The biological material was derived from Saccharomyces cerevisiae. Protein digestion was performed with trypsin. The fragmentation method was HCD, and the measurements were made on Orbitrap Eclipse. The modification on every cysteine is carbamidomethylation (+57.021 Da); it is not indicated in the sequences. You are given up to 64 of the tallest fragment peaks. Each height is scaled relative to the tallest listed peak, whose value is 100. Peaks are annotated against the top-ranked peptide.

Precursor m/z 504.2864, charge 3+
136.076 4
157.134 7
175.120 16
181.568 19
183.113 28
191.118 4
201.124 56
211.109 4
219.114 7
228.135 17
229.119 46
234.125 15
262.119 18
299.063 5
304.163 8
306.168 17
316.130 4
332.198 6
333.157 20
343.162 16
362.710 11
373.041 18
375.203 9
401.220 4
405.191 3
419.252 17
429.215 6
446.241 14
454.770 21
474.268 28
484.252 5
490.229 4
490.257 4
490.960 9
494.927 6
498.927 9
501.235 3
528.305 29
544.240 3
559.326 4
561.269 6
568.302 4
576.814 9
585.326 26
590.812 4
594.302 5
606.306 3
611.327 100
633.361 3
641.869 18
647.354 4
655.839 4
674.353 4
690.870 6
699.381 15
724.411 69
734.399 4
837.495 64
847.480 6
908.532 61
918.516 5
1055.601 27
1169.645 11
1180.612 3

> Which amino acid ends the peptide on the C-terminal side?
R, that is, arginine.

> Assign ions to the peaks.
y1 = 175.120, y2 = 304.163, y3 = 474.268, y4 = 611.327, y4^2+ = 306.168, y5 = 724.411, y5^2+ = 362.710, y6 = 837.495, y6^2+ = 419.252, y7 = 908.532, y7^2+ = 454.770, y8 = 1055.601, y8^2+ = 528.305, y9 = 1169.645, y9^2+ = 585.326, y10^2+ = 641.869, y11^2+ = 699.381, b2 = 229.119, b6 = 674.353, y4-NH3 = 594.302, y9-NH3^2+ = 576.814, y10-NH3^2+ = 633.361, y11-NH3^2+ = 690.870, b2-H2O = 211.109, a2 = 201.124, internal FA-CO = 191.118, internal FA = 219.114, internal LN = 228.135, internal NF-CO = 234.125, internal NF = 262.119, internal FAL = 332.198, internal NFA = 333.157, internal DLN = 343.162, internal LNF = 375.203, internal LNFA = 446.241, internal DLNF = 490.229

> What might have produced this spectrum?
LDLNFALIHK(+42.01)ER (0.99)

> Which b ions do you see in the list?
b2 and b6.

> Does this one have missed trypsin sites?
None present.

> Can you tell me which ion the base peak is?
m/z: 611.327 | Ion: y4 | Description: the last 4 residues (HKER), charge 1+

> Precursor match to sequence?
By calculation the m/z is 504.2841, which means an error of +4.6 ppm.